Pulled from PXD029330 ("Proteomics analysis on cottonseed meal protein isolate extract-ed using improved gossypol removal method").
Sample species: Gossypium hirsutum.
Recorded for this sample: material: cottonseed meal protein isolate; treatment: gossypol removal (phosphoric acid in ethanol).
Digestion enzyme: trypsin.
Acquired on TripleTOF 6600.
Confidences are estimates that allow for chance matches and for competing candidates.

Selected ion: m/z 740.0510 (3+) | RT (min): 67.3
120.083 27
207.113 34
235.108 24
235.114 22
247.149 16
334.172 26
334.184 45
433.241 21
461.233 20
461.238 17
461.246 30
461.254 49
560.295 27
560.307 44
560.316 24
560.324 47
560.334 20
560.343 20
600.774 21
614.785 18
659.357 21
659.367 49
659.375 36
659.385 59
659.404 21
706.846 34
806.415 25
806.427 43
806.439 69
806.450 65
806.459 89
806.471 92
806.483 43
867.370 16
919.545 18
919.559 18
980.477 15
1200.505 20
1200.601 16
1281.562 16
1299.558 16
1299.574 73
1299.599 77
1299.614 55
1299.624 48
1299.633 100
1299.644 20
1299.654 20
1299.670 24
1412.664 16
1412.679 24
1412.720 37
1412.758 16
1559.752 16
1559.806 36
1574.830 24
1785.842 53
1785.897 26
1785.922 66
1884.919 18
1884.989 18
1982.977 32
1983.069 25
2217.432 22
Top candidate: SFVVPNHFDANAIFVVTQGR (0.99)
Monoisotopic mass: 2217.1331 Da
Mass error: -0.9 ppm
Share of listed intensity explained: 25%
Measured neutral mass: 2217.131 Da
Peak identities: [(806.450, "y_7"), (659.385, "y_6"), (1299.614, "b_12"), (706.846, "b_13++"), (207.113, "a_2"), (461.246, "y_4"), (120.083, "immonium F"), (1785.897, "y_16"), (334.172, "b_3"), (235.108, "b_2"), (560.316, "y_5"), (1574.830, "y_14"), (1412.679, "b_13"), (433.241, "b_4"), (919.545, "y_8"), (1884.989, "y_17"), (614.785, "b_11++"), (1559.752, "b_14")]